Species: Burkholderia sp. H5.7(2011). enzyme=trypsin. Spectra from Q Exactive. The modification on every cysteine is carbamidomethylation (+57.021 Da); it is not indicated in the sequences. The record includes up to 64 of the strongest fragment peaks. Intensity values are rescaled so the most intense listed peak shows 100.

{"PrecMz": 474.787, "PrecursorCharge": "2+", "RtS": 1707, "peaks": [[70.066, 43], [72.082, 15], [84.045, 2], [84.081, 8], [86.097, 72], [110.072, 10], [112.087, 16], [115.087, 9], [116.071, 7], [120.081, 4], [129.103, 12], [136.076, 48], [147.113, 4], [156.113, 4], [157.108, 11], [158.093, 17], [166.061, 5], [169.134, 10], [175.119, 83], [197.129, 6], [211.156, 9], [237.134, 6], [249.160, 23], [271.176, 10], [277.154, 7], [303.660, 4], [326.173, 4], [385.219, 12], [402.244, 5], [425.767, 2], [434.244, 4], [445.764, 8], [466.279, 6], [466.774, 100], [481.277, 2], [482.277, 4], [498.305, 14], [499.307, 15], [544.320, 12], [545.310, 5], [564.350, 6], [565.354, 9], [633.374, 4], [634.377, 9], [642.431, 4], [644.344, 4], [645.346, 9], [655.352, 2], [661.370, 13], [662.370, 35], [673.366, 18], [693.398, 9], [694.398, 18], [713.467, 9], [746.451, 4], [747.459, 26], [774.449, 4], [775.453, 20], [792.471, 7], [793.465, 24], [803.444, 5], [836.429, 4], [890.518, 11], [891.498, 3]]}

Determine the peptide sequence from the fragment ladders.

Precursor neutral mass is 947.559 Da (m/z 474.787, charge state 2+).

From a start of water plus a proton (19.018), the y ions read from the C-terminal end:
y1 175.119: +156.101 = R
y(n) 564.350: +389.231 = a gap of unknown composition
y(n) 693.398: +129.048 = E
y(n) 792.471: +99.073 = V
From the end of the y ladder to the whole peptide (MH+): 156.10 = R

b ladder from the N-terminus, baseline proton = 1.007:
b(n) 385.219: +384.212 = a gap of unknown composition
b(n) 498.305: +113.086 = L/I
b(n) 661.370: +163.065 = Y
b(n) 774.449: +113.079 = L/I
(MH+ - H2O) less the final b ion: 156.11 = R

The assignment is RVEIYLR, and calculation gives its mass as 947.555 Da. The steps do not tell L from I, so the letters chosen there are not shown by the ladders.

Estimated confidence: 0.99
Assigned peaks: 72.082 [imm. V] | 84.045 [imm. E-H2O] | 86.097 [imm. L/I] | 112.087 [imm. R-NH3] | 136.076 [imm. Y] | 157.108 [y1-H2O] | 158.093 [y1-NH3] | 175.119 [y1] | 271.176 [y2-NH3] | 385.219 [b3] | 434.244 [y3-NH3] | 466.279 [p-NH3++] | 481.277 [b4-NH3] | 498.305 [b4] | 564.350 [y4] | 633.374 [a5] | 644.344 [b5-NH3] | 661.370 [b5] | 693.398 [y5] | 774.449 [b6] | 792.471 [y6]
Further peaks fit a co-eluting peptide: LYEAAGIGR, charge 2, m/z 475.26; its peaks: 277.154 [b2] | 402.244 [y4] | 544.320 [y6] | 673.366 [y7] | 836.429 [y8]